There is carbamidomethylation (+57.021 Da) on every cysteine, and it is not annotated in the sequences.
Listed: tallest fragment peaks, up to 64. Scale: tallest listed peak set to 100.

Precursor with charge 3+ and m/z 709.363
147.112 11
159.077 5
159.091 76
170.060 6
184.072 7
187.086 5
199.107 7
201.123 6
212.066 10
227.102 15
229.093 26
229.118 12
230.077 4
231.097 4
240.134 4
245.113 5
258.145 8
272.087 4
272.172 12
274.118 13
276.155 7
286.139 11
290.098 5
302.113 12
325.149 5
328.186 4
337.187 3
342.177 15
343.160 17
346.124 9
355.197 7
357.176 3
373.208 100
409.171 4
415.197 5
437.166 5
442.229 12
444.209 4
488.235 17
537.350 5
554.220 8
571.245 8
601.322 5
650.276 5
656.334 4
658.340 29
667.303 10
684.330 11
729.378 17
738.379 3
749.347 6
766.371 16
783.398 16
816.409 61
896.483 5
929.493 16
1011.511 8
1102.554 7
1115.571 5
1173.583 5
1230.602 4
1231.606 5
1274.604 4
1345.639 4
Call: NNINDLVIDWLSAGLDPEK (confident)
Calculated mass: 2125.0691 Da
Explained intensity: 84%
Backbone bonds with an ion: 16 of 18
Protein match: Tryptophan--tRNA ligase (trpS, A3DD92)
Location: 59-77
Organism: Acetivibrio thermocellus
Measured neutral mass: 2125.067 Da
Residues the ladder does not order: N4-D5
Interpreted peaks:
147.112 11 y1+
159.077 5 int. SA
159.091 76 imm W
170.060 6 unknown
184.072 7 unknown
187.086 5 unknown
199.107 7 int. PE-CO
201.123 6 int. LS
212.066 10 b2-NH3+
227.102 15 int. PE
229.093 26 b2+
229.118 12 int. DL
230.077 4 int. ND
231.097 4 unknown
240.134 4 unknown
245.113 5 unknown
258.145 8 y2-H2O+
272.087 4 unknown
272.172 12 unknown
274.118 13 int. DW-CO
276.155 7 y2+
286.139 11 int. GLD
290.098 5 unknown
302.113 12 int. DW
325.149 5 b3-NH3+
328.186 4 int. DLV
337.187 3 unknown
342.177 15 b3+
343.160 17 int. IND
346.124 9 unknown
355.197 7 y3-H2O+
357.176 3 int. AGLD
373.208 100 y3+
409.171 4 unknown
415.197 5 int. IDW
437.166 5 unknown
442.229 12 int. NDLV
444.209 4 unknown
488.235 17 y4+
537.350 5 unknown
554.220 8 b5-NH3+
571.245 8 b5+
601.322 5 y5+
650.276 5 unknown
656.334 4 a6+
658.340 29 y6+
667.303 10 b6-NH3+
684.330 11 b6+
729.378 17 y7+
738.379 3 unknown
749.347 6 unknown
766.371 16 b7-NH3+
783.398 16 b7+
816.409 61 y8+
896.483 5 b8+
929.493 16 y9+
1011.511 8 b9+
1102.554 7 unknown
1115.571 5 y10+
1173.583 5 unknown
1230.602 4 y11+
1231.606 5 y11+ isotope
1274.604 4 unknown
1345.639 4 unknown

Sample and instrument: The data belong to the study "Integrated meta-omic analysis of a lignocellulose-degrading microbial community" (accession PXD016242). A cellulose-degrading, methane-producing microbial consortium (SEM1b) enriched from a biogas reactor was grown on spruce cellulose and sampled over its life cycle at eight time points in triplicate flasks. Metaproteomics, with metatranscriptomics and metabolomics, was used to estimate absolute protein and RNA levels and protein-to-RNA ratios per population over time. Recorded for this sample: organism: SEM1b microbial consortium (Ruminiclostridium thermocellum, Coprothermobacter proteolyticus, Methanothermobacter thermautotrophicus and others); material: cells from culture; medium: spruce cellulose medium; time: 13 h. Enzyme: trypsin. Fragmentation by HCD; spectra measured on Q Exactive.